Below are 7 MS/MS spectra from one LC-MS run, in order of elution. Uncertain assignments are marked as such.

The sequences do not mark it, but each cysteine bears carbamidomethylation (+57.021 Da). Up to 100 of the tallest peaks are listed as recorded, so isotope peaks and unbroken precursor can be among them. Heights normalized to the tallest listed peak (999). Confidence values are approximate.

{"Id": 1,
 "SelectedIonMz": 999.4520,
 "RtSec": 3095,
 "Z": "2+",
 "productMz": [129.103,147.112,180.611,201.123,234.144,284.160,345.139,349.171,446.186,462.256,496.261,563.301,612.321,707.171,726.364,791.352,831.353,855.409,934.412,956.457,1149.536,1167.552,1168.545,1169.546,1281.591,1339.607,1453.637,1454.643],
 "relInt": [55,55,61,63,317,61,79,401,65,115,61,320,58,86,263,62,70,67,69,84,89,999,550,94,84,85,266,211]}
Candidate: VTTDQN(deam)GNPNTEYTIDSK - likely; else VTTDQNGN(deam)PNTEYTIDSK - unlikely
Annotation, taking the likeliest candidate: y1-H2O at 129.103, y1 at 147.112, b2 at 201.123, y2 at 234.144, b3-H2O at 284.160, internal TDQ at 345.139, y3 at 349.171, internal TTDQ at 446.186, y4 at 462.256, y5 at 563.301, y6 at 726.364, y14 2+ at 791.352, b8 at 831.353, y7 at 855.409, y8 at 956.457, y10-H2O at 1149.536, y10 at 1167.552, y10 isotope at 1168.545, y10 2nd isotope at 1169.546, y11 at 1281.591, y13 at 1453.637, y13 isotope at 1454.643

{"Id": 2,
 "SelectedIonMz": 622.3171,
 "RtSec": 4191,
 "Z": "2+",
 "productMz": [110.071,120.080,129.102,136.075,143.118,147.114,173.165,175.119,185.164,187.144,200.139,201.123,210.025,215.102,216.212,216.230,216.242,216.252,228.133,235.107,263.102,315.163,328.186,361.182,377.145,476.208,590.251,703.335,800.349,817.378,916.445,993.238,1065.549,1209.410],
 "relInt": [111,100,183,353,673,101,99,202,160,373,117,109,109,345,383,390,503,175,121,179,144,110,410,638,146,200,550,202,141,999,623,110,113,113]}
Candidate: VDIVNINN(deam)GER - confident
Annotation: y1 at 175.119, internal NI-CO at 200.139, b2 at 215.102, internal NI at 228.133, b3 at 328.186, y3 at 361.182, y4 at 476.208, y5 at 590.251, y6 at 703.335, y7-NH3 at 800.349, y7 at 817.378, y8 at 916.445

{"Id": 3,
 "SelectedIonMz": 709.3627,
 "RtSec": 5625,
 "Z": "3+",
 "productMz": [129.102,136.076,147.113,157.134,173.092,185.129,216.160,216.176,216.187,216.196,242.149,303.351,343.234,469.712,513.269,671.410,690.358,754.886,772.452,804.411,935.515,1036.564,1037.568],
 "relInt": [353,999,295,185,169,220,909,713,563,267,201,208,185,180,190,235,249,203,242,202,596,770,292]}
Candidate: YGN(deam)NTALQNITYTAEKPVK - unlikely; else YGNN(deam)TALQNITYTAEKPVK - unlikely; else YGNNTALQN(deam)ITYTAEKPVK - unlikely; else YGNNTALQ(deam)NITYTAEKPVK - unlikely
Annotation, taking the likeliest candidate: y1-H2O at 129.102, imm. Y at 136.076, y1 at 147.113, internal AL-CO at 157.134, internal TA at 173.092, internal AL at 185.129, internal LQ at 242.149, y3 at 343.234, y6 at 671.410, y7 at 772.452, y8 at 935.515, y9 at 1036.564, y9 isotope at 1037.568

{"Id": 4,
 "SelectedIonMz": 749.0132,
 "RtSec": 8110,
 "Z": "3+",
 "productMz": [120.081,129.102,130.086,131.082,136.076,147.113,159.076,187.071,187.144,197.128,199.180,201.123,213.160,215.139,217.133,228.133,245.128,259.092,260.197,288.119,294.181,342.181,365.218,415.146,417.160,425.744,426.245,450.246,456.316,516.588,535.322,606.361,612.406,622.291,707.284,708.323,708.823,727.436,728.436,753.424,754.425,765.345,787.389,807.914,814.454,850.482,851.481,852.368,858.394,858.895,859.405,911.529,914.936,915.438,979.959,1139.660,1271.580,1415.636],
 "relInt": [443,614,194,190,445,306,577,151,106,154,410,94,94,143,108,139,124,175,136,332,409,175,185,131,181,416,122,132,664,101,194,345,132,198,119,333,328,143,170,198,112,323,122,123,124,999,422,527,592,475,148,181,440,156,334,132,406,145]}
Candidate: TGEEISVNPSDDEPFAGLAFK with a sodium ion in place of a proton (+21.982 Da); the site is not settled - probable
Annotation: imm. F at 120.081, y1-H2O at 129.102, y1-NH3 at 130.086, a2 at 131.082, y1 at 147.113, b2 at 159.076, internal GE at 187.071, internal IS at 201.123, internal PF-CO at 217.133, internal PF at 245.128, internal EE at 259.092, b3 at 288.119, y2 at 294.181, y3 at 365.218, b4 at 417.160, y8 2+ at 425.744, y8 2+ isotope at 426.245, y5 at 535.322, y6 at 606.361, y13 2+ at 708.323, y13 2+ isotope at 708.823, y7 at 753.424, y7 isotope at 754.425, y14 2+ at 765.345, y8 at 850.482, y8 isotope at 851.481, y16 2+ at 858.394, y16 2+ isotope at 858.895, y17 2+ at 914.936, y17 2+ isotope at 915.438, y13 at 1415.636

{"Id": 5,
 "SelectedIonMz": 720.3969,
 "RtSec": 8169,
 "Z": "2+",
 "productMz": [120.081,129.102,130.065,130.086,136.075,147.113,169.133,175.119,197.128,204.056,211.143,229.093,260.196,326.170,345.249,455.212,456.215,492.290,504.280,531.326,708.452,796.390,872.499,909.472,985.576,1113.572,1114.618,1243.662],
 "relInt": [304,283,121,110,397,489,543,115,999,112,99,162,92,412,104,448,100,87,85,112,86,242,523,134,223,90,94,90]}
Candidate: (+26)-VAEELGGNLWVVK - probable
Annotation: y1-H2O at 129.102, y1-NH3 at 130.086, y1 at 147.113, a2 at 169.133, b2 at 197.128, internal GGN at 229.093, b3 at 326.170, y3 at 345.249, b4 at 455.212, b4 isotope at 456.215, y4 at 531.326, b8 at 796.390, y8 at 872.499, b9 at 909.472, y9 at 985.576, y10 at 1114.618, y11 at 1243.662

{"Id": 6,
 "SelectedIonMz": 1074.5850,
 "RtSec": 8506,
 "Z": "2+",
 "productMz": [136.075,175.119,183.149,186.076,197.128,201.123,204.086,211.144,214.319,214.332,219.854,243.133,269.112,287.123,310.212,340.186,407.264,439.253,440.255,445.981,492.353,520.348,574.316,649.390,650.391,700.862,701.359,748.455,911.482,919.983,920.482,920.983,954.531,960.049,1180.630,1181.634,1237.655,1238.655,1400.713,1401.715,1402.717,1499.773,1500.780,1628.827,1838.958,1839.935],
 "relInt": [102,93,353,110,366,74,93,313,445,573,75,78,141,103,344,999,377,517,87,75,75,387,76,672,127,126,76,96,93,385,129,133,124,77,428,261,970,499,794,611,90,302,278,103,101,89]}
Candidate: (+26)-LGLPIEVYGPETHITDIVR - probable
Annotation: imm. Y at 136.075, y1 at 175.119, internal LP-CO at 183.149, b2 at 197.128, internal LP at 211.144, internal IE at 243.133, b3 at 310.212, internal PIE at 340.186, b4 at 407.264, internal PIEV at 439.253, internal PIEV isotope at 440.255, a5 at 492.353, b5 at 520.348, b6 at 649.390, b6 isotope at 650.391, y12 2+ at 700.862, y12 2+ isotope at 701.359, b7 at 748.455, y16 2+ at 919.983, y16 2+ isotope at 920.482, y16 2+ 2nd isotope at 920.983, y8 at 954.531, y10 at 1180.630, y10 isotope at 1181.634, y11 at 1237.655, y11 isotope at 1238.655, y12 at 1400.713, y12 isotope at 1401.715, y12 2nd isotope at 1402.717, y13 at 1499.773, y13 isotope at 1500.780, y14 at 1628.827, y16 at 1838.958

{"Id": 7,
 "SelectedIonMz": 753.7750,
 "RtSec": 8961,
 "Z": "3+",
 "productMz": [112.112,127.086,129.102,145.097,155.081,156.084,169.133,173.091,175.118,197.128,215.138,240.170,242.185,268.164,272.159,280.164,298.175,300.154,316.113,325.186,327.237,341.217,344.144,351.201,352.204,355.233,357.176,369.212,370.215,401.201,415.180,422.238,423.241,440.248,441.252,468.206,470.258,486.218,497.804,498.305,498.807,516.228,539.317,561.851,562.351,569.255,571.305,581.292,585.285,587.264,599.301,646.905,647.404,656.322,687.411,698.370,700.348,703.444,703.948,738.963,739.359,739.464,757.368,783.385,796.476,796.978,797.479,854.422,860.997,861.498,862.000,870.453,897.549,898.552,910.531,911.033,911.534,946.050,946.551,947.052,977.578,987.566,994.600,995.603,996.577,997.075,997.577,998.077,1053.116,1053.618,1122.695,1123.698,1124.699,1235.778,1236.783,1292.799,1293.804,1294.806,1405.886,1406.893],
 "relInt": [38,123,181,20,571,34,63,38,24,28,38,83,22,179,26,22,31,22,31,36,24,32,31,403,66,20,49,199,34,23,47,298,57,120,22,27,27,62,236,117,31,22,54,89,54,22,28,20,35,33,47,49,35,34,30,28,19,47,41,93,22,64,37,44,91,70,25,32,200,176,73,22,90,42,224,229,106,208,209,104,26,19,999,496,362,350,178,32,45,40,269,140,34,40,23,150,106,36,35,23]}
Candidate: (+26)-AGITAVEDALGIKPPLNALLTR - probable
Annotation: a2 at 127.086, internal TA-CO at 145.097, b2 at 155.081, b2 isotope at 156.084, internal TA at 173.091, y1 at 175.118, internal IT-H2O at 197.128, internal IT at 215.138, a3 at 240.170, internal IK at 242.185, b3 at 268.164, internal GIT at 272.159, internal AVE at 300.154, internal EDA at 316.113, internal PLN at 325.186, a4 at 341.217, internal VED at 344.144, b4-H2O at 351.201, b4-H2O isotope at 352.204, internal ALGI at 355.233, internal DALG at 357.176, b4 at 369.212, b4 isotope at 370.215, internal TAVE at 401.201, internal AVED at 415.180, b5-H2O at 422.238, b5-H2O isotope at 423.241, b5 at 440.248, b5 isotope at 441.252, y9 2+ at 497.804, y9 2+ isotope at 498.305, y9 2+ 2nd isotope at 498.807, b6 at 539.317, y10 2+ at 561.851, y10 2+ isotope at 562.351, y12 2+ at 646.905, y12 2+ isotope at 647.404, y6 at 687.411, y13 2+ at 703.444, y13 2+ isotope at 703.948, y14 2+ at 738.963, y14 2+ isotope at 739.464, b8 at 783.385, y15 2+ at 796.476, y15 2+ isotope at 796.978, y15 2+ 2nd isotope at 797.479, b9 at 854.422, y16 2+ at 860.997, y16 2+ isotope at 861.498, y16 2+ 2nd isotope at 862.000, y8 at 897.549, y8 isotope at 898.552, y17 2+ at 910.531, y17 2+ isotope at 911.033, y17 2+ 2nd isotope at 911.534, y18 2+ at 946.050, y18 2+ isotope at 946.551, y18 2+ 2nd isotope at 947.052, y9-NH3 at 977.578, y19-H2O 2+ at 987.566, y9 at 994.600, y9 isotope at 995.603, y19 2+ at 996.577, y19 2+ isotope at 997.075, y19 2+ 2nd isotope at 997.577, y19 2+ 3rd isotope at 998.077, y20 2+ at 1053.116, y20 2+ isotope at 1053.618, y10 at 1122.695, y10 isotope at 1123.698, y10 2nd isotope at 1124.699, y11 at 1235.778, y11 isotope at 1236.783, y12 at 1292.799, y12 isotope at 1293.804, y12 2nd isotope at 1294.806, y13 at 1405.886, y13 isotope at 1406.893

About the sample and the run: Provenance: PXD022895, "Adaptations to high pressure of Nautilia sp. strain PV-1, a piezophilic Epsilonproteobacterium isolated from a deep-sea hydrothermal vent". The specimen is from Nautilia sp. PV-1. The study examines how hydrostatic pressure affects protein expression in a piezophilic, thermophilic, chemolithoautotrophic deep-sea vent bacterium. Cells were grown in a high-pressure continuous culture at high pressure (20 MPa) and low pressure, and in low-pressure batch culture, and compared by label-free spectral-counting proteomics with two biological and two technical replicates. The sample: strain: PV-1; material: cells; genome: NZ_CP026530. Protein digestion was performed with trypsin. The spectra were recorded on Q Exactive HF.